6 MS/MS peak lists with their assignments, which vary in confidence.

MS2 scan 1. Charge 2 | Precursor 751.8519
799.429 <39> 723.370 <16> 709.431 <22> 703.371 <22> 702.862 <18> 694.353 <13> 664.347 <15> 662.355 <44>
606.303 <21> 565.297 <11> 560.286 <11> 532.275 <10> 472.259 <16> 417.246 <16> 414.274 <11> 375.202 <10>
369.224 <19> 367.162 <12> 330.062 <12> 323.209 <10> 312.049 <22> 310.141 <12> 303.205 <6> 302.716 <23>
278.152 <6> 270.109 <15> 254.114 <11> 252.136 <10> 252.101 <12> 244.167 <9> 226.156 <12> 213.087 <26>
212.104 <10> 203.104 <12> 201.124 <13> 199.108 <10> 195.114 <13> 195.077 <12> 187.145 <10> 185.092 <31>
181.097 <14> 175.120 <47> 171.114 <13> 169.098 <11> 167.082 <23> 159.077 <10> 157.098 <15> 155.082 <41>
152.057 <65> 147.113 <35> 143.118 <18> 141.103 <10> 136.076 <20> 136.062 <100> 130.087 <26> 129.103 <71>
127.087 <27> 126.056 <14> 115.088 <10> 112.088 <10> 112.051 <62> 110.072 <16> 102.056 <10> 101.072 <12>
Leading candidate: ITAS(ph)HNPAVDNGVK, 70%; alternatively IT(ph)ASHNPAVDNGVK, 5%
Assigned peaks for the first candidate:
799.429 <39>(y_8) 723.370 <16>(unassigned) 709.431 <22>(unassigned) 703.371 <22>(unassigned) 702.862 <18>(p-H3PO4 2+) 694.353 <13>(unassigned) 664.347 <15>(unassigned) 662.355 <44>(unassigned)
606.303 <21>(b_6-H3PO4) 565.297 <11>(unassigned) 560.286 <11>(y_11-H3PO4 2+) 532.275 <10>(y_5) 472.259 <16>(unassigned) 417.246 <16>(y_4) 414.274 <11>(unassigned) 375.202 <10>(unassigned)
369.224 <19>(unassigned) 367.162 <12>(unassigned) 330.062 <12>(unassigned) 323.209 <10>(unassigned) 312.049 <22>(unassigned) 310.141 <12>(unassigned) 303.205 <6>(y_3) 302.716 <23>(unassigned)
278.152 <6>(unassigned) 270.109 <15>(unassigned) 254.114 <11>(unassigned) 252.136 <10>(unassigned) 252.101 <12>(unassigned) 244.167 <9>(unassigned) 226.156 <12>(unassigned) 213.087 <26>(unassigned)
212.104 <10>(unassigned) 203.104 <12>(unassigned) 201.124 <13>(unassigned) 199.108 <10>(unassigned) 195.114 <13>(unassigned) 195.077 <12>(unassigned) 187.145 <10>(a_2) 185.092 <31>(unassigned)
181.097 <14>(unassigned) 175.120 <47>(unassigned) 171.114 <13>(unassigned) 169.098 <11>(unassigned) 167.082 <23>(unassigned) 159.077 <10>(unassigned) 157.098 <15>(unassigned) 155.082 <41>(unassigned)
152.057 <65>(unassigned) 147.113 <35>(y_1) 143.118 <18>(unassigned) 141.103 <10>(unassigned) 136.076 <20>(unassigned) 136.062 <100>(unassigned) 130.087 <26>(y_1-NH3) 129.103 <71>(y_1-H2O)
127.087 <27>(unassigned) 126.056 <14>(unassigned) 115.088 <10>(unassigned) 112.088 <10>(unassigned) 112.051 <62>(unassigned) 110.072 <16>(imm(H)) 102.056 <10>(unassigned) 101.072 <12>(unassigned)

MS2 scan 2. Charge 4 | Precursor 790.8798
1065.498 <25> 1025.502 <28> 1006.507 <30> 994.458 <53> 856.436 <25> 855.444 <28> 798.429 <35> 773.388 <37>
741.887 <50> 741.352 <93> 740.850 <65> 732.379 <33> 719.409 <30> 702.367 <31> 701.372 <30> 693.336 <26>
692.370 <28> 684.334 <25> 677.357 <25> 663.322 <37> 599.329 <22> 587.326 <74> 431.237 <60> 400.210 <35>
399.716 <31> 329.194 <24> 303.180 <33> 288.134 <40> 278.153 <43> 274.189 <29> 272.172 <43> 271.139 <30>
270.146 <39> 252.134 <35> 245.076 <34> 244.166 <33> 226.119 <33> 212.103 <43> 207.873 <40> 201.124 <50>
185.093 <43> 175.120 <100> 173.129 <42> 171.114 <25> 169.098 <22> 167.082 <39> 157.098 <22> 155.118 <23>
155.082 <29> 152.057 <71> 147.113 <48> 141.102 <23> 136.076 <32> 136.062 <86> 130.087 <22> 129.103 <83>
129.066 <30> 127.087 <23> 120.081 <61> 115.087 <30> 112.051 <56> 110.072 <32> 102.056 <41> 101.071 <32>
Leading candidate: LGVNGVTS(ph)PNGSNSNLRPSSSPTGPNGVQAGR as its M+2 isotope, 30%; alternatively LGVNGVTSPNGSNSNLRPSSS(ph)PTGPNGVQAGR as its M+2 isotope, 15%; alternatively LGVNGVTSPNGSNS(ph)NLRPSSSPTGPNGVQAGR as its M+2 isotope, 5%; alternatively LGVNGVTSPNGS(ph)NSNLRPSSSPTGPNGVQAGR as its M+2 isotope, 5%
Assigned peaks for the first candidate:
1065.498 <25>(unassigned) 1025.502 <28>(unassigned) 1006.507 <30>(unassigned) 994.458 <53>(unassigned) 856.436 <25>(unassigned) 855.444 <28>(y_9) 798.429 <35>(y_8) 773.388 <37>(unassigned)
741.887 <50>(unassigned) 741.352 <93>(unassigned) 740.850 <65>(unassigned) 732.379 <33>(unassigned) 719.409 <30>(unassigned) 702.367 <31>(unassigned) 701.372 <30>(y_7) 693.336 <26>(unassigned)
692.370 <28>(unassigned) 684.334 <25>(y_7-NH3) 677.357 <25>(unassigned) 663.322 <37>(unassigned) 599.329 <22>(unassigned) 587.326 <74>(y_6) 431.237 <60>(y_4) 400.210 <35>(unassigned)
399.716 <31>(y_8 2+) 329.194 <24>(unassigned) 303.180 <33>(y_3) 288.134 <40>(unassigned) 278.153 <43>(unassigned) 274.189 <29>(unassigned) 272.172 <43>(unassigned) 271.139 <30>(unassigned)
270.146 <39>(unassigned) 252.134 <35>(unassigned) 245.076 <34>(unassigned) 244.166 <33>(unassigned) 226.119 <33>(unassigned) 212.103 <43>(unassigned) 207.873 <40>(unassigned) 201.124 <50>(unassigned)
185.093 <43>(unassigned) 175.120 <100>(y_1) 173.129 <42>(unassigned) 171.114 <25>(b_2) 169.098 <22>(unassigned) 167.082 <39>(unassigned) 157.098 <22>(unassigned) 155.118 <23>(unassigned)
155.082 <29>(unassigned) 152.057 <71>(unassigned) 147.113 <48>(unassigned) 141.102 <23>(unassigned) 136.076 <32>(unassigned) 136.062 <86>(unassigned) 130.087 <22>(unassigned) 129.103 <83>(unassigned)
129.066 <30>(unassigned) 127.087 <23>(unassigned) 120.081 <61>(unassigned) 115.087 <30>(unassigned) 112.051 <56>(unassigned) 110.072 <32>(unassigned) 102.056 <41>(unassigned) 101.071 <32>(imm(Q))

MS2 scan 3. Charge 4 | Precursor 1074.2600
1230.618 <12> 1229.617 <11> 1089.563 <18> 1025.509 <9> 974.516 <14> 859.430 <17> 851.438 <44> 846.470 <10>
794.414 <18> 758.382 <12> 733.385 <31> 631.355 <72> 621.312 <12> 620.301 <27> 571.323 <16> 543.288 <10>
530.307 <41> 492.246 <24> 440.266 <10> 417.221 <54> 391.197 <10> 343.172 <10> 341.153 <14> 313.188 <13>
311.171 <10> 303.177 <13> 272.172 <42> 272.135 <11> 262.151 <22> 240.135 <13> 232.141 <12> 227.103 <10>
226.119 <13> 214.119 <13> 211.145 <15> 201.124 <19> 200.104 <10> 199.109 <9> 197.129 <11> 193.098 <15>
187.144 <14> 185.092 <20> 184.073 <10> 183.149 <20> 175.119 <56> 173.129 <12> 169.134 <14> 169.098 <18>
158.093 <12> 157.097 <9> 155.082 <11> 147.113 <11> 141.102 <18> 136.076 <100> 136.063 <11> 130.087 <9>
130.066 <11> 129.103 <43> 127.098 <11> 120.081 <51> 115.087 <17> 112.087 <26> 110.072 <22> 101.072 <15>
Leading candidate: KRSSAAADS(ph)IANSNINTTHLDPVDAAIM(ox)NQDQIIQTESR as its M+2 isotope, 35%; alternatively KRSSAAADSIANS(ph)NINTTHLDPVDAAIM(ox)NQDQIIQTESR as its M+2 isotope, 20%; alternatively KRS(ph)SAAADSIANSNINTTHLDPVDAAIM(ox)NQDQIIQTESR as its M+2 isotope, 5%; alternatively KRSS(ph)AAADSIANSNINTTHLDPVDAAIM(ox)NQDQIIQTESR as its M+2 isotope, 5%
Assigned peaks for the first candidate:
1230.618 <12>(unassigned) 1229.617 <11>(unassigned) 1089.563 <18>(y_9) 1025.509 <9>(unassigned) 974.516 <14>(y_8) 859.430 <17>(unassigned) 851.438 <44>(unassigned) 846.470 <10>(y_7)
794.414 <18>(unassigned) 758.382 <12>(unassigned) 733.385 <31>(y_6) 631.355 <72>(unassigned) 621.312 <12>(b_13-H3PO4 2+) 620.301 <27>(y_5) 571.323 <16>(unassigned) 543.288 <10>(unassigned)
530.307 <41>(b_5) 492.246 <24>(y_4) 440.266 <10>(unassigned) 417.221 <54>(unassigned) 391.197 <10>(y_3) 343.172 <10>(unassigned) 341.153 <14>(unassigned) 313.188 <13>(unassigned)
311.171 <10>(unassigned) 303.177 <13>(unassigned) 272.172 <42>(unassigned) 272.135 <11>(unassigned) 262.151 <22>(y_2) 240.135 <13>(unassigned) 232.141 <12>(unassigned) 227.103 <10>(unassigned)
226.119 <13>(unassigned) 214.119 <13>(AAA internal) 211.145 <15>(unassigned) 201.124 <19>(unassigned) 200.104 <10>(unassigned) 199.109 <9>(unassigned) 197.129 <11>(unassigned) 193.098 <15>(unassigned)
187.144 <14>(unassigned) 185.092 <20>(unassigned) 184.073 <10>(unassigned) 183.149 <20>(unassigned) 175.119 <56>(y_1) 173.129 <12>(unassigned) 169.134 <14>(unassigned) 169.098 <18>(unassigned)
158.093 <12>(y_1-NH3) 157.097 <9>(unassigned) 155.082 <11>(unassigned) 147.113 <11>(unassigned) 141.102 <18>(unassigned) 136.076 <100>(unassigned) 136.063 <11>(unassigned) 130.087 <9>(unassigned)
130.066 <11>(unassigned) 129.103 <43>(unassigned) 127.098 <11>(unassigned) 120.081 <51>(unassigned) 115.087 <17>(unassigned) 112.087 <26>(imm(R-NH3)) 110.072 <22>(imm(H)) 101.072 <15>(imm(Q))

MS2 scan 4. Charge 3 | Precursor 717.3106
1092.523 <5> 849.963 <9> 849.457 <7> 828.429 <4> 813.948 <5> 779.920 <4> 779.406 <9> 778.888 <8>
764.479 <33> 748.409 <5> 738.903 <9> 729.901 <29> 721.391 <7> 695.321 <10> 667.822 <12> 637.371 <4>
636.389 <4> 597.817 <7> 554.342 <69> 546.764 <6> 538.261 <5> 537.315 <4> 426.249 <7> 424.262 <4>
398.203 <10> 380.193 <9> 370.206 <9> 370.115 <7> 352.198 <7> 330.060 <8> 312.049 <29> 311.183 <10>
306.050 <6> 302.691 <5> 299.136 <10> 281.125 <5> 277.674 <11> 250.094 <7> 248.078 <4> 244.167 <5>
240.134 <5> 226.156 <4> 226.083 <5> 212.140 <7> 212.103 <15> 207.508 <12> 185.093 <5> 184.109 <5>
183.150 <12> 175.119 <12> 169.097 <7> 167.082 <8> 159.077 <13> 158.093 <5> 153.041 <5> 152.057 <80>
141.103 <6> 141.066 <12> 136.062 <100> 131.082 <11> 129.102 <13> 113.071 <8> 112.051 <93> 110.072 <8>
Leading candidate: GTAS(ph)VGQS(ph)RSNT(ph)PLPGRPK, 45%; alternatively GTAS(ph)VGQSRS(ph)NT(ph)PLPGRPK, 40%
Organism: Neurospora crassa
Assigned peaks for the first candidate:
1092.523 <5>(unassigned) 849.963 <9>(unassigned) 849.457 <7>(unassigned) 828.429 <4>(y_15-H3PO4 2+) 813.948 <5>(unassigned) 779.920 <4>(unassigned) 779.406 <9>(unassigned) 778.888 <8>(y_14-H3PO4 2+)
764.479 <33>(y_7) 748.409 <5>(unassigned) 738.903 <9>(unassigned) 729.901 <29>(unassigned) 721.391 <7>(unassigned) 695.321 <10>(unassigned) 667.822 <12>(unassigned) 637.371 <4>(unassigned)
636.389 <4>(unassigned) 597.817 <7>(unassigned) 554.342 <69>(y_5) 546.764 <6>(unassigned) 538.261 <5>(unassigned) 537.315 <4>(y_5-NH3) 426.249 <7>(unassigned) 424.262 <4>(y_8-H3PO4 2+)
398.203 <10>(b_5-H3PO4) 380.193 <9>(unassigned) 370.206 <9>(unassigned) 370.115 <7>(unassigned) 352.198 <7>(unassigned) 330.060 <8>(unassigned) 312.049 <29>(unassigned) 311.183 <10>(PGR internal)
306.050 <6>(unassigned) 302.691 <5>(unassigned) 299.136 <10>(b_4-H3PO4) 281.125 <5>(unassigned) 277.674 <11>(y_5 2+) 250.094 <7>(unassigned) 248.078 <4>(unassigned) 244.167 <5>(y_2)
240.134 <5>(unassigned) 226.156 <4>(y_2-H2O) 226.083 <5>(unassigned) 212.140 <7>(unassigned) 212.103 <15>(b_3-H2O) 207.508 <12>(unassigned) 185.093 <5>(unassigned) 184.109 <5>(unassigned)
183.150 <12>(unassigned) 175.119 <12>(unassigned) 169.097 <7>(unassigned) 167.082 <8>(unassigned) 159.077 <13>(b_2) 158.093 <5>(unassigned) 153.041 <5>(unassigned) 152.057 <80>(unassigned)
141.103 <6>(unassigned) 141.066 <12>(b_2-H2O) 136.062 <100>(unassigned) 131.082 <11>(a_2) 129.102 <13>(y_1-H2O) 113.071 <8>(unassigned) 112.051 <93>(unassigned) 110.072 <8>(unassigned)

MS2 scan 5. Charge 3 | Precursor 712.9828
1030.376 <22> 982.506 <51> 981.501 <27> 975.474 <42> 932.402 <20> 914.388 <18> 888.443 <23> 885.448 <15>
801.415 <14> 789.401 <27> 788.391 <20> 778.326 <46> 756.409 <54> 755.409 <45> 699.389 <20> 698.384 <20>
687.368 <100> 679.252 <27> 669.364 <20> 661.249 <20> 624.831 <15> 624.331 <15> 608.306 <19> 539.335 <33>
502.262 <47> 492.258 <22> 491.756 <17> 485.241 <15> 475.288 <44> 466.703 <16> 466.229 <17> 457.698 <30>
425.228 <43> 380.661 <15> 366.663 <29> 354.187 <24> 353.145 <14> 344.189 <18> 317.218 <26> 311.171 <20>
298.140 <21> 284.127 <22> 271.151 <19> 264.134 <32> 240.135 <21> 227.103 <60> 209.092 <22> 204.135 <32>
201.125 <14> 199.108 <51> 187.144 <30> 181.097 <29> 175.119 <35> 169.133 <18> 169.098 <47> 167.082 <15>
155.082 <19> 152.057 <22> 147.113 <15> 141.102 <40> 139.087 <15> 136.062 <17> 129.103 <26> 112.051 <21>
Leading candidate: RNT(ph)ASS(ph)VATLSSNPDGTLGK as its M+1 isotope, 60%; alternatively RNT(ph)AS(ph)SVATLSSNPDGTLGK as its M+1 isotope, 35%
Organism: Neurospora crassa
Assigned peaks for the first candidate:
1030.376 <22>(b_9-H2O) 982.506 <51>(unassigned) 981.501 <27>(unassigned) 975.474 <42>(y_10) 932.402 <20>(unassigned) 914.388 <18>(unassigned) 888.443 <23>(y_9) 885.448 <15>(unassigned)
801.415 <14>(y_8) 789.401 <27>(unassigned) 788.391 <20>(unassigned) 778.326 <46>(b_7-H3PO4) 756.409 <54>(unassigned) 755.409 <45>(unassigned) 699.389 <20>(unassigned) 698.384 <20>(unassigned)
687.368 <100>(y_7) 679.252 <27>(b_6-H3PO4) 669.364 <20>(y_7-H2O) 661.249 <20>(unassigned) 624.831 <15>(unassigned) 624.331 <15>(unassigned) 608.306 <19>(unassigned) 539.335 <33>(unassigned)
502.262 <47>(unassigned) 492.258 <22>(unassigned) 491.756 <17>(unassigned) 485.241 <15>(unassigned) 475.288 <44>(y_5) 466.703 <16>(unassigned) 466.229 <17>(unassigned) 457.698 <30>(unassigned)
425.228 <43>(b_4-H3PO4) 380.661 <15>(unassigned) 366.663 <29>(unassigned) 354.187 <24>(b_3-H3PO4) 353.145 <14>(unassigned) 344.189 <18>(y_7 2+) 317.218 <26>(y_3) 311.171 <20>(unassigned)
298.140 <21>(unassigned) 284.127 <22>(unassigned) 271.151 <19>(b_2) 264.134 <32>(unassigned) 240.135 <21>(unassigned) 227.103 <60>(unassigned) 209.092 <22>(unassigned) 204.135 <32>(y_2)
201.125 <14>(y_4-NH3 2+) 199.108 <51>(unassigned) 187.144 <30>(unassigned) 181.097 <29>(unassigned) 175.119 <35>(unassigned) 169.133 <18>(unassigned) 169.098 <47>(unassigned) 167.082 <15>(unassigned)
155.082 <19>(unassigned) 152.057 <22>(unassigned) 147.113 <15>(y_1) 141.102 <40>(unassigned) 139.087 <15>(unassigned) 136.062 <17>(unassigned) 129.103 <26>(y_1-H2O) 112.051 <21>(unassigned)

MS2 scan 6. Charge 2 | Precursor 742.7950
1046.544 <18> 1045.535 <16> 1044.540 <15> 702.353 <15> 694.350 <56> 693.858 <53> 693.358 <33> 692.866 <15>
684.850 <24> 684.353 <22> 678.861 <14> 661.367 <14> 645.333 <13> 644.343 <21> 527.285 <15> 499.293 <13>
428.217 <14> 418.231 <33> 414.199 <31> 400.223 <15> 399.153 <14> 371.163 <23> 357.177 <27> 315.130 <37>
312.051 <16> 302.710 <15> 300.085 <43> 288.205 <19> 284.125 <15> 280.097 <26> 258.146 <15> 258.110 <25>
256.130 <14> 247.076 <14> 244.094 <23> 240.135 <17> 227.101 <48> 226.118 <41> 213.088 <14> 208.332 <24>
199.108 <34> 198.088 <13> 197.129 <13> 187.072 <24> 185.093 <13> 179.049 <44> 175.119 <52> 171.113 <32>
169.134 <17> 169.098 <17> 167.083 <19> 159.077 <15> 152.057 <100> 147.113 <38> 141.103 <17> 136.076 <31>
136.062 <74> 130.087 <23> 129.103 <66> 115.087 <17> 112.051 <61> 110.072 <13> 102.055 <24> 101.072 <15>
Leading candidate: IGADAVGEAADS(ph)DVD, 45%
Assigned peaks:
1046.544 <18>(unassigned) 1045.535 <16>(unassigned) 1044.540 <15>(unassigned) 702.353 <15>(unassigned) 694.350 <56>(unassigned) 693.858 <53>(unassigned) 693.358 <33>(unassigned) 692.866 <15>(unassigned)
684.850 <24>(unassigned) 684.353 <22>(unassigned) 678.861 <14>(unassigned) 661.367 <14>(unassigned) 645.333 <13>(unassigned) 644.343 <21>(unassigned) 527.285 <15>(b_6) 499.293 <13>(unassigned)
428.217 <14>(b_5) 418.231 <33>(unassigned) 414.199 <31>(unassigned) 400.223 <15>(unassigned) 399.153 <14>(unassigned) 371.163 <23>(unassigned) 357.177 <27>(b_4) 315.130 <37>(unassigned)
312.051 <16>(unassigned) 302.710 <15>(unassigned) 300.085 <43>(unassigned) 288.205 <19>(unassigned) 284.125 <15>(unassigned) 280.097 <26>(unassigned) 258.146 <15>(unassigned) 258.110 <25>(unassigned)
256.130 <14>(unassigned) 247.076 <14>(unassigned) 244.094 <23>(unassigned) 240.135 <17>(unassigned) 227.101 <48>(unassigned) 226.118 <41>(unassigned) 213.088 <14>(unassigned) 208.332 <24>(unassigned)
199.108 <34>(unassigned) 198.088 <13>(unassigned) 197.129 <13>(unassigned) 187.072 <24>(unassigned) 185.093 <13>(unassigned) 179.049 <44>(unassigned) 175.119 <52>(unassigned) 171.113 <32>(b_2)
169.134 <17>(unassigned) 169.098 <17>(unassigned) 167.083 <19>(unassigned) 159.077 <15>(unassigned) 152.057 <100>(unassigned) 147.113 <38>(unassigned) 141.103 <17>(unassigned) 136.076 <31>(unassigned)
136.062 <74>(unassigned) 130.087 <23>(unassigned) 129.103 <66>(unassigned) 115.087 <17>(unassigned) 112.051 <61>(unassigned) 110.072 <13>(unassigned) 102.055 <24>(imm(E)) 101.072 <15>(unassigned)

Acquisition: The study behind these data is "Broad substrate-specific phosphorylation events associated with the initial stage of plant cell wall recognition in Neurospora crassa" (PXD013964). Sample from Neurospora crassa. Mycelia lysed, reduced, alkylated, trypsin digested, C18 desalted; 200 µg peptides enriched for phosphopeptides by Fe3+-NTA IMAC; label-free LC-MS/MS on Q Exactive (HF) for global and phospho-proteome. The protein sample was treated with trypsin for digestion.